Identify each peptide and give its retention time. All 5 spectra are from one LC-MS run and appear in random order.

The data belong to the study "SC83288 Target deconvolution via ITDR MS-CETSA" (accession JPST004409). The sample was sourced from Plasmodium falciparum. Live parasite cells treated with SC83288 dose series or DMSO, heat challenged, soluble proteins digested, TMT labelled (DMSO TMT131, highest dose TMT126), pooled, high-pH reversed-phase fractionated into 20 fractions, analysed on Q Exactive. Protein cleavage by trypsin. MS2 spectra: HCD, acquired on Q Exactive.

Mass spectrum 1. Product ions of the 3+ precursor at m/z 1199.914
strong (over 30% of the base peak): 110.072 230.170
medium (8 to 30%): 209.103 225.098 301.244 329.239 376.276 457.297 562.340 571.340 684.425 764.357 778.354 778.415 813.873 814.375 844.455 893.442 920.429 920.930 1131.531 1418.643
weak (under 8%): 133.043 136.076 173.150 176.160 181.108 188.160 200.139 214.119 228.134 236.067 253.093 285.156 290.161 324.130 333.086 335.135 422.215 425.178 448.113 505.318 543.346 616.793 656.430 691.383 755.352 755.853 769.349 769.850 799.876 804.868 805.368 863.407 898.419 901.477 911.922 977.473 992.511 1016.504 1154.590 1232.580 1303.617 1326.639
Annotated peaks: {"y1 +K(tmt)": 376.28, "y2 +E": 505.32, "y3 +G": 562.34, "y4 +E": 691.38, "y5 +S": 778.42, "y6 +N(deam)": 893.44, "y7 +V": 992.51, "y10 +GNY": 1326.64, "b1 +(tmt)-V": 329.24, "b2 +Q": 457.30, "b3 +N": 571.34, "b4 +L": 684.43, "b5 +C(cam)": 844.46, "b6 +G": 901.48, "b7 +N(deam)": 1016.50, "b8 +D": 1131.53, "b9 +T": 1232.58, "b10 +A": 1303.62, "b11 +D": 1418.64, "b12++ +H": 778.35, "b13++ +A": 813.87, "b14++ +V": 863.41, "b15++ +N": 920.43, "b12-H2O++": 769.35, "b13-H2O++": 804.87, "b13-NH3++": 805.37, "b15-NH3++": 911.92, "a1": 301.24, "a3": 543.35, "a4": 656.43, "int(HA-CO)": 181.11, "int(NL-CO)": 200.14, "int(HA)": 209.10, "int(VN)": 214.12, "int(DH-CO)": 225.10, "int(NL)": 228.13, "int(DH)": 253.09, "int(AVN)": 285.16, "int(ADH)": 324.13, "int(C(cam)GN(deam))": 333.09, "int(YGN)": 335.14, "int(HAVN)": 422.22, "int(TADH)": 425.18, "int(C(cam)GN(deam)D)": 448.11, "Imm-H": 110.07, "Imm-C(cam)": 133.04, "Imm-Y": 136.08, "intact tag": 230.17, "b12-H2O++ 13C": 769.85, "b13++ 13C": 814.38, "b15++ 13C": 920.93}
Candidate sequences:
1. (tmt)-VQNLC(cam)GN(deam)DTADHAVNIVGYGNYVN(deam)SEGEK(tmt), probability 98%
Recorded at 48.9 min

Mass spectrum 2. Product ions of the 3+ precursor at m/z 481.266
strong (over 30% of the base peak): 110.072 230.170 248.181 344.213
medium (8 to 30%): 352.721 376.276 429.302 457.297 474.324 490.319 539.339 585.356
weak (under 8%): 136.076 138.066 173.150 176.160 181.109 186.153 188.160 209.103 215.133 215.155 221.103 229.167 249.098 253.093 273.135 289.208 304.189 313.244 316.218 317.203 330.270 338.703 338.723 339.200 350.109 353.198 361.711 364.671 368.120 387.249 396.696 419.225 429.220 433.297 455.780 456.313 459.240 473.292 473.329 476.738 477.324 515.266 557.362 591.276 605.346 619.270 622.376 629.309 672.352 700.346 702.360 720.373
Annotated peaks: {"y1 +K(tmt)": 376.28, "y2 +N": 490.32, "y3 +N(deam)": 605.35, "y4 +D": 720.37, "y5++ +H": 429.22, "b1 +(tmt)-N": 344.21, "b2 +I": 457.30, "b3 +Q": 585.36, "b4++ +H": 361.71, "b5++ +D": 419.23, "b6++ +N(deam)": 476.74, "y2-NH3": 473.29, "y4-H2O": 702.36, "b4-NH3++": 353.20, "a1": 316.22, "a2": 429.30, "a3": 557.36, "int(HD)": 253.09, "int(HDN(deam))": 368.12, "Imm-H": 110.07, "intact tag": 230.17}
Candidate sequences:
1. (tmt)-NIQHDN(deam)NK(tmt), probability 99%
Recorded at 21.5 min

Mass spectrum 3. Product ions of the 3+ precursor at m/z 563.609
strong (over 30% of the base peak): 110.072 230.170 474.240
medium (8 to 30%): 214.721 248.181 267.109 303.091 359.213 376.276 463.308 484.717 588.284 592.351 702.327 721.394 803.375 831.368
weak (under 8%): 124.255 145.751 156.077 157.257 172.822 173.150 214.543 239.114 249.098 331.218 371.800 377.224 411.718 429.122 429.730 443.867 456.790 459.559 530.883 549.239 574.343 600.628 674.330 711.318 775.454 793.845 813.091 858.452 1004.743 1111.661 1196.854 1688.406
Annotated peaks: {"y1 +K(tmt)": 376.28, "y2 +S": 463.31, "y3 +E": 592.35, "y4 +E": 721.39, "y5 +H": 858.45, "y5++": 429.73, "b1 +(tmt)-E": 359.21, "b2 +N(deam)": 474.24, "b3 +N": 588.28, "b4 +N": 702.33, "b5 +E": 831.37, "b6++ +H": 484.72, "b7++ +E": 549.24, "y3-H2O": 574.34, "a1": 331.22, "a4": 674.33, "a5": 803.38, "int(EH-CO)": 239.11, "int(EH-H2O)": 249.10, "int(EH)": 267.11, "Imm-H": 110.07, "intact tag": 230.17}
Candidate sequences:
1. (tmt)-EN(deam)NNEHEESK(tmt), probability 95%
Recorded at 19.7 min

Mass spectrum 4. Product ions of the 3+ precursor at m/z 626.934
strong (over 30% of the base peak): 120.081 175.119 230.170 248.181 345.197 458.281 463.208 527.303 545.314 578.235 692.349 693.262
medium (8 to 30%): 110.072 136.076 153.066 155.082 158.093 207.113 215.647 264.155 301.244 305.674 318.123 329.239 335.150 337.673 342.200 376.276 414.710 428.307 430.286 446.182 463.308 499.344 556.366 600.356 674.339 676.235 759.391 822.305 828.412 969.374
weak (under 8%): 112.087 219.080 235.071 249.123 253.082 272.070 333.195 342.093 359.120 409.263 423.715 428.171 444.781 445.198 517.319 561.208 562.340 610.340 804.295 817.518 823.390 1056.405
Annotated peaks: {"y1 +R": 175.12, "y2 +C(cam)": 335.15, "y3 +Q": 463.21, "y4 +D": 578.24, "y5 +N(deam)": 693.26, "y6 +E": 822.31, "y7 +F": 969.37, "y8 +S": 1056.41, "b1 +(tmt)-D": 345.20, "b2 +I": 458.28, "b3 +S": 545.31, "b4 +M(ox)": 692.35, "b5 +M": 823.39, "y1-NH3": 158.09, "y2-NH3": 318.12, "y3-H2O": 445.20, "y3-NH3": 446.18, "y4-NH3": 561.21, "y5-NH3": 676.24, "y6-H2O": 804.30, "b3-H2O": 527.30, "b4-H2O": 674.34, "b5-CH4SO": 759.39, "a2": 430.29, "a3": 517.32, "int(MS)": 219.08, "int(N(deam)DQ)": 359.12, "Imm-R-NH3": 112.09, "Imm-F": 120.08, "intact tag": 230.17}
Candidate sequences:
1. (tmt)-DISM(ox)MSFEN(deam)DQC(cam)R, probability 99%
Recorded at 43.9 min

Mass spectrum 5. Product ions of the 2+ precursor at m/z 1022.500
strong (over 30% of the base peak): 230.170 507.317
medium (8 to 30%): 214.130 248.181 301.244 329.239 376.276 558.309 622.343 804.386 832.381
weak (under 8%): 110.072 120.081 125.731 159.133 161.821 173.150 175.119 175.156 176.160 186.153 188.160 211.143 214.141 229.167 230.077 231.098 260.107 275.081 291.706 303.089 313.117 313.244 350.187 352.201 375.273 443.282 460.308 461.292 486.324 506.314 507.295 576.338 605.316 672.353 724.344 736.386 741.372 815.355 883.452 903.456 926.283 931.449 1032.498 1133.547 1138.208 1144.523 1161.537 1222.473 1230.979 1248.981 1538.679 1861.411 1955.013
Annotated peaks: {"y1 +K(tmt)": 376.28, "y2 +M": 507.32, "y3 +N(deam)": 622.34, "y4 +N": 736.39, "y5 +F": 883.45, "b1 +(tmt)-V": 329.24, "b2 +N": 443.28, "b3 +D": 558.31, "b4 +N": 672.35, "b5 +C(cam)": 832.38, "b6 +V": 931.45, "b7 +T": 1032.50, "b8 +E": 1161.54, "y3-NH3": 605.32, "b5-NH3": 815.36, "b8-NH3": 1144.52, "a1": 301.24, "a5": 804.39, "a6": 903.46, "a8": 1133.55, "int(ND)": 230.08, "int(TE)": 231.10, "int(C(cam)V)": 260.11, "int(NC(cam))": 275.08, "Imm-F": 120.08, "intact tag": 230.17}
Candidate sequences:
1. (tmt)-VNDNC(cam)VTEFNN(deam)MK(tmt), probability 99%
Recorded at 44.3 min